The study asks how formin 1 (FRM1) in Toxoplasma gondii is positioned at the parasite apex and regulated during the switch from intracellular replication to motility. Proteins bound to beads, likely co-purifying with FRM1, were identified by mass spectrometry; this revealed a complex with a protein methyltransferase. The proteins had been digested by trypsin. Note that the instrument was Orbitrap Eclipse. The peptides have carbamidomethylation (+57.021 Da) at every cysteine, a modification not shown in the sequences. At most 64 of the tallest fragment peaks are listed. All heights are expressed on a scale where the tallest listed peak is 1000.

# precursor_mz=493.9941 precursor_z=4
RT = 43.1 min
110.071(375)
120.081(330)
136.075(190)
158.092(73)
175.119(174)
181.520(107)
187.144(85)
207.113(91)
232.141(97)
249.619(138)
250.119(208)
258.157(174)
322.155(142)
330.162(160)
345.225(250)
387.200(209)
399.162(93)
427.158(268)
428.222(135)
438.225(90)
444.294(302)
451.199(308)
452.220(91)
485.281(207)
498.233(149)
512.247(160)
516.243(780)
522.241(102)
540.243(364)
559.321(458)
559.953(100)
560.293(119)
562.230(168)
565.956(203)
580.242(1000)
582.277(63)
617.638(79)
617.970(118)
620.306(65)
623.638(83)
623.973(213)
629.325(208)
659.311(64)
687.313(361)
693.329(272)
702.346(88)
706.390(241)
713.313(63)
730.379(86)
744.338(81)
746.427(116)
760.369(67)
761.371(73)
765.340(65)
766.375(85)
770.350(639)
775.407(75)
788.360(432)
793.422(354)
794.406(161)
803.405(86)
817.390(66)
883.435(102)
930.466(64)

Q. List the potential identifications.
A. NYHRPNNFHSFDVLGR, 0.99

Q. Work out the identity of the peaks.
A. 175.119 -> y1, 232.141 -> y2, 345.225 -> y3, 444.294 -> y4, 559.321 -> y5, 706.390 -> y6, 793.422 -> y7, 565.956 -> y14 3+, 620.306 -> y15 3+, 522.241 -> b8 2+, 765.340 -> b12 2+, 158.092 -> y1-NH3, 775.407 -> y7-H2O, 693.329 -> y12-NH3 2+, 250.119 -> a2, 110.071 -> immonium H, 120.081 -> immonium F, 136.075 -> immonium Y
Probably mixed in: SSDHIFTIEEM[Oxidation]R (3+), giving 322.155 -> y2, 427.158 -> b4, 451.199 -> y3, 540.243 -> b5, 580.242 -> y4, 687.313 -> b6, 788.360 -> b7